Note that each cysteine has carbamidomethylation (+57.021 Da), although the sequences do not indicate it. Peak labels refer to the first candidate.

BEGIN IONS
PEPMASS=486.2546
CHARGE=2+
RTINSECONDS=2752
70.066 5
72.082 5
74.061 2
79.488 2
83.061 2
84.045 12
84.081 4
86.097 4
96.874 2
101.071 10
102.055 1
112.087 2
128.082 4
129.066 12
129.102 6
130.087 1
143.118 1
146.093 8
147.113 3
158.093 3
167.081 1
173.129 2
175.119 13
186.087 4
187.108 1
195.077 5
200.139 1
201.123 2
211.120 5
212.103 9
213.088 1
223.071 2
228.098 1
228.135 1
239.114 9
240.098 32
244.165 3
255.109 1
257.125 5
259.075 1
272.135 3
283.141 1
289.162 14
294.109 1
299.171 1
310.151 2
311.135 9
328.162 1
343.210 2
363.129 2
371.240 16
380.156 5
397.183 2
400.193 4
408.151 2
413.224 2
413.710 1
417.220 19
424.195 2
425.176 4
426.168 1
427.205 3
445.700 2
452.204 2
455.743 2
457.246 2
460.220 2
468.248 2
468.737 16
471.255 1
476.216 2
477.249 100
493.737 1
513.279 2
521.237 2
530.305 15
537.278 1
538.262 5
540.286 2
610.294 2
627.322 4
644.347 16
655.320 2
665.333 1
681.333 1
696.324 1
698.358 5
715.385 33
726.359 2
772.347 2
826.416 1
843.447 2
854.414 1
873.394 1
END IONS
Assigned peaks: y1 at 175.119 | y2 at 289.162 | y3 at 417.220 | y4 at 530.305 | y5 at 644.347 | y6 at 715.385 | y7 at 843.447 | b2 at 257.125 | b3 at 328.162 | y1-NH3 at 158.093 | y2-NH3 at 272.135 | y3-NH3 at 400.193 | y4-NH3 at 513.279 | y5-NH3 at 627.322 | y6-NH3 at 698.358 | y7-NH3 at 826.416 | y7-NH3²⁺ at 413.710 | b2-H2O at 239.114 | b2-NH3 at 240.098 | b3-H2O at 310.151 | b3-NH3 at 311.135 | b4-H2O at 424.195 | b4-NH3 at 425.176 | b5-H2O at 537.278 | b5-NH3 at 538.262 | b6-H2O at 665.333 | a1 at 101.071 | prec-H2O²⁺ at 477.249 | internal-AN at 186.087 | internal-NL-CO at 200.139 | internal-NL at 228.135 | internal-ANL at 299.171 | imm Q-NH3 at 84.045 | imm L/I at 86.097 | imm R-NH3 at 112.087
Proposed peptides:
#1 QQANLQNR - very high
Modified residues: none; Molecular formula: C38H66N16O14; Calculated monoisotopic mass: 970.4944 Da; Intensity explained: 66%; Bonds covered: 7 of 7; Peptide ends: one end was not made by the enzyme

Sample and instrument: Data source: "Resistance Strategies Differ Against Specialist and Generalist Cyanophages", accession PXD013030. Experimental condition: organism: Synechococcus; treatment: cyanophage infection. Enzymatic digestion was performed using trypsin. Tandem mass spectra were obtained on Q Exactive by means of HCD fragmentation.